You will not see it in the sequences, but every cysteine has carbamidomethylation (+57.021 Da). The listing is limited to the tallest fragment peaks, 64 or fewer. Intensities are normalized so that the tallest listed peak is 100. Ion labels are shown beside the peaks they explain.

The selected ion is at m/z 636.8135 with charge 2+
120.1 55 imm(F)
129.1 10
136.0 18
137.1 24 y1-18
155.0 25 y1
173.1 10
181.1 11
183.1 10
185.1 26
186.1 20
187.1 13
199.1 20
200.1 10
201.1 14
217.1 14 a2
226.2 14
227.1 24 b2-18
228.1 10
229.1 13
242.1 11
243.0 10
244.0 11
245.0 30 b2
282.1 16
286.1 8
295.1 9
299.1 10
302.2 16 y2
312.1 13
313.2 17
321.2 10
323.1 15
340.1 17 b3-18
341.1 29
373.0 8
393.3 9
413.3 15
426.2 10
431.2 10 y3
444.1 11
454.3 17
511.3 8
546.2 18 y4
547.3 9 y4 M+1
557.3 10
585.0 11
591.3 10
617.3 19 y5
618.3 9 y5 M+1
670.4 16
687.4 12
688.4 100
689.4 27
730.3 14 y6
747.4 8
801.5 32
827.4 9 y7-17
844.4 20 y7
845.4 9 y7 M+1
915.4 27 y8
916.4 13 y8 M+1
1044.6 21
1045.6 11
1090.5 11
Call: EDIANLADEFK[+8.0142] (prob. 99%)
Modified residues: a heavy SILAC label on K11
Calculated mass: 1271.6125 Da
Bond coverage: 9 of 10
Protein's organism: Homo sapiens
Measured neutral mass: 1271.612 Da
Order not shown by the fragments: E1-D2

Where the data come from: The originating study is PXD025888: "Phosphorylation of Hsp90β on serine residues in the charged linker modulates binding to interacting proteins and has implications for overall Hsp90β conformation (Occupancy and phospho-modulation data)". Material from Homo sapiens was analysed. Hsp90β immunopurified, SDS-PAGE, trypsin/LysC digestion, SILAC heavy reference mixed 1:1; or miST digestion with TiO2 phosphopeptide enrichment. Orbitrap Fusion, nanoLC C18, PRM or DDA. Instrument = Orbitrap Fusion. Fragment masses are of low resolution, good to about 0.5 m/z.